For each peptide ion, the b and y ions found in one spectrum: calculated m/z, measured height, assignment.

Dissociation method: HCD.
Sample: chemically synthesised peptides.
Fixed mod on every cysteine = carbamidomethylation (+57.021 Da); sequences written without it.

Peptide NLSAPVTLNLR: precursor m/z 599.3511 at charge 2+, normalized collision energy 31
175.119 100 y1
228.134 54 b2
288.203 11 y2
315.166 24 b3
386.203 4 b4
406.753 8 y7²⁺
483.256 11 b5
515.330 7 y4
582.325 14 b6
616.378 36 y5
683.372 7 b7
715.446 9 y6
812.499 60 y7
883.536 28 y8
910.499 3 b9
970.568 60 y9
1083.652 3 y10

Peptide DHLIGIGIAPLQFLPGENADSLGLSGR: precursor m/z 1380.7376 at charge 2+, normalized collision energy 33
175.119 20 y1
253.093 87 b2
319.172 6 y3
366.177 100 b3
479.261 25 b4
536.283 58 b5
649.367 30 b6
689.394 40 y7
706.388 42 b7
804.421 6 y8
819.472 26 b8
890.509 27 b9
989.501 10 y10
1272.618 74 y13
1375.773 7 b13
1385.702 17 y14
1532.770 12 y15
1660.829 8 y16
1870.966 45 y18
1942.003 22 y19

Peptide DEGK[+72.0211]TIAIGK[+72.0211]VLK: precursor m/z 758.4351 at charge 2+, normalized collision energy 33
147.113 20 y1
245.077 39 b2
260.197 16 y2
302.098 7 b3
359.265 18 y3
502.214 12 b4
559.381 10 y4
603.262 8 b5
616.403 60 y5
716.346 2 b6
729.487 39 y6
787.383 3 b7
800.524 90 y7
913.608 50 y8
1014.656 100 y9
1214.772 4 y10
1271.793 10 y11

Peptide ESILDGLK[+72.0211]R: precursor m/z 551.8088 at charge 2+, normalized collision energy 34
175.119 11 y1
217.082 11 b2
330.166 8 b3
375.235 9 y2
387.229 1 y6²⁺
443.250 1 b4
487.287 1 y8²⁺
488.319 3 y3
545.341 58 y4
615.298 2 b6
660.367 100 y5
773.452 45 y6
886.536 12 y7
973.568 3 y8

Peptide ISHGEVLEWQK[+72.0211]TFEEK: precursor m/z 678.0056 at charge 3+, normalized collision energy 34
147.113 39 y1
201.123 21 b2
276.155 37 y2
312.161 16 b6²⁺
338.182 16 b3
395.204 9 b4
405.198 11 y3
427.219 8 y6²⁺
524.246 36 b5
552.266 43 y4
623.315 89 b6
653.314 76 y5
736.399 57 b7
853.430 100 y6
865.441 99 b8
981.489 34 y7
1051.521 11 b9
1167.568 22 y8
1179.579 19 b10

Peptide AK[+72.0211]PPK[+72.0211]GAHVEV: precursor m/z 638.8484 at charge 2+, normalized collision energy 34
118.086 1 y1
247.129 3 y2
272.160 30 b2
346.197 1 y3
369.213 1 b3
454.745 3 y8²⁺
483.256 5 y4
503.272 33 y9²⁺
611.315 3 y6
811.431 5 y7
908.484 16 y8
1005.536 100 y9

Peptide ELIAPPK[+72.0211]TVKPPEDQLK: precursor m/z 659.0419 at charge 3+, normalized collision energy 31
147.113 49 y1
243.134 54 b2
260.197 7 y2
356.218 9 b3
388.255 13 y3
413.719 4 y7²⁺
427.255 4 b4
511.300 4 b9²⁺
632.325 4 y5
677.882 7 y11²⁺
726.409 18 y12²⁺
729.378 3 y6
774.935 100 y13²⁺
810.454 32 y14²⁺
826.430 7 y7
866.996 8 y15²⁺
954.525 12 y8
1053.594 4 y9
1154.642 2 y10
1548.863 2 y13

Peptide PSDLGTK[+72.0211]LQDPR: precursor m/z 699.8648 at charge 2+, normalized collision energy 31
175.119 33 y1
185.092 7 b2
272.172 100 y2
300.119 22 b3
386.198 6 b7²⁺
387.199 1 y3
413.203 6 b4
470.225 3 b5
515.257 4 y4
564.283 5 b10²⁺
571.272 1 b6
628.341 4 y5
828.457 3 y6
884.472 3 b8
929.505 3 y7
986.527 14 y8
1012.531 1 b9
1099.611 5 y9
1127.558 6 b10
1214.638 4 y10
1301.670 5 y11

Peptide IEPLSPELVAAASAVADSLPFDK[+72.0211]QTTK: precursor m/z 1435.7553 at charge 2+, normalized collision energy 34
243.134 17 b2
340.187 48 b3
349.208 10 y3
477.267 16 y4
540.303 9 b5
637.356 20 b6
677.383 38 y5
766.398 5 b7
792.410 14 y6
879.482 8 b8
939.478 7 y7
978.551 4 b9
1036.531 100 y8
1049.588 5 b10
1149.615 11 y9
1236.647 24 y10
1351.674 12 y11
1422.711 23 y12
1521.780 10 y13
1592.817 8 y14
1679.849 14 y15
1750.886 12 y16
1821.923 7 y17
1892.960 5 y18

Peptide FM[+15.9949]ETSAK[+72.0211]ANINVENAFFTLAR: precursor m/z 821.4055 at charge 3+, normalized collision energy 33
175.119 100 y1
295.111 17 b2
442.197 15 b7²⁺
607.356 31 y5
754.425 48 y6
825.462 36 y7
939.505 57 y8
1068.547 92 y9
1167.616 50 y10
1181.551 17 b10
1281.659 40 y11

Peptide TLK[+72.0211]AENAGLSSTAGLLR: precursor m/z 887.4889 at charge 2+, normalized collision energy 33
175.119 24 y1
215.139 12 b2
288.203 9 y2
401.287 1 y3
415.255 48 b3
458.309 13 y4
486.292 14 b4
529.346 8 y5
615.335 5 b5
623.320 1 b12²⁺
630.393 7 y6
717.425 21 y7
729.378 2 b6
780.423 1 y15²⁺
800.415 10 b7
804.457 53 y8
917.541 18 y9
974.563 100 y10
1045.600 45 y11
1159.643 57 y12
1288.686 60 y13
1316.669 2 b13
1359.723 80 y14
1373.691 2 b14
1559.839 15 y15

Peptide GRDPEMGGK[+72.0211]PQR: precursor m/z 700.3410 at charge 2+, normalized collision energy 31
175.119 100 y1
214.130 18 b2
303.178 4 y2
329.157 80 b3
400.230 23 y3
487.740 1 y8²⁺
500.729 4 b9²⁺
536.266 20 y9²⁺
555.252 17 b5
600.346 3 y4
657.368 55 y5
714.389 23 y6
743.314 2 b7
800.336 3 b8
845.430 11 y7
974.472 3 y8
1000.452 27 b9
1071.525 63 y9
1186.552 5 y10
1225.563 7 b11

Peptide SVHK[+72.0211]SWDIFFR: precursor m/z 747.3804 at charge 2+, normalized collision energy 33
175.119 14 y1
187.108 3 b2
306.161 25 b5²⁺
322.187 9 y2
324.167 40 b3
469.256 8 y3
524.283 13 b4
582.340 35 y4
585.801 1 y8²⁺
611.315 5 b5
654.330 54 y9²⁺
697.367 10 y5
703.864 2 y10²⁺
883.446 21 y6
912.421 5 b7
970.478 100 y7
1025.505 2 b8
1170.594 78 y8
1307.653 14 y9

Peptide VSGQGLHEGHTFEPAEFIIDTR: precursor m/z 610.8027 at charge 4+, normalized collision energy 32
175.119 39 y1
187.108 9 b2
244.129 9 b3
252.642 6 y4²⁺
276.167 100 y2
309.184 4 y5²⁺
340.180 14 b7²⁺
372.188 2 b4
391.194 31 y3
429.209 5 b5
460.549 2 b13³⁺
504.278 50 y4
531.285 5 y9²⁺
552.265 11 b11²⁺
595.806 3 y10²⁺
617.362 32 y5
625.799 6 b12²⁺
671.334 7 y17³⁺
690.321 16 b13²⁺
722.348 3 b20³⁺
756.031 3 b21³⁺
764.430 14 y6
774.365 16 b15²⁺
788.394 1 y13²⁺
808.395 3 b8
838.887 13 b16²⁺
893.473 9 y7
968.963 1 b18²⁺
1002.475 1 b10
1061.563 4 y9